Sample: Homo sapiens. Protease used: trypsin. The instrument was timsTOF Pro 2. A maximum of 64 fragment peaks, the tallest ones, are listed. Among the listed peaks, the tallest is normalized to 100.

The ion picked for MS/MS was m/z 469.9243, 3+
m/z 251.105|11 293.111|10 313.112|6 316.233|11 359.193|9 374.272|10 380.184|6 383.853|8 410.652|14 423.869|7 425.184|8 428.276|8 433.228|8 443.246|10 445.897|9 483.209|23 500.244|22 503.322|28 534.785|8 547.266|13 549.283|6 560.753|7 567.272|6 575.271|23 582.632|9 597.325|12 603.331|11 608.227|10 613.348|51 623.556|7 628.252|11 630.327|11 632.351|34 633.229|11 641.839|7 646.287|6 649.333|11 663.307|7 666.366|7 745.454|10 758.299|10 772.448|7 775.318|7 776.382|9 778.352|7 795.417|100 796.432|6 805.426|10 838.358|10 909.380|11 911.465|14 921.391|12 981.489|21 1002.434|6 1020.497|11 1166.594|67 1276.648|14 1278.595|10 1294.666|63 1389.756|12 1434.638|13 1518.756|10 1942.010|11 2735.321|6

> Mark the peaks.
y3 (374.272) | b7-NH3++ (380.184) | y4 (503.322) | b10++ (567.272) | y10-NH3++ (575.271) | y5 (632.351) | b7 (776.382) | y6 (795.417) | y8 (981.489) | y11-H2O (1276.648) | y11 (1294.666)

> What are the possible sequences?
  LKGQADYEEVKK: 0.90

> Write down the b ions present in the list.
b7 and b10.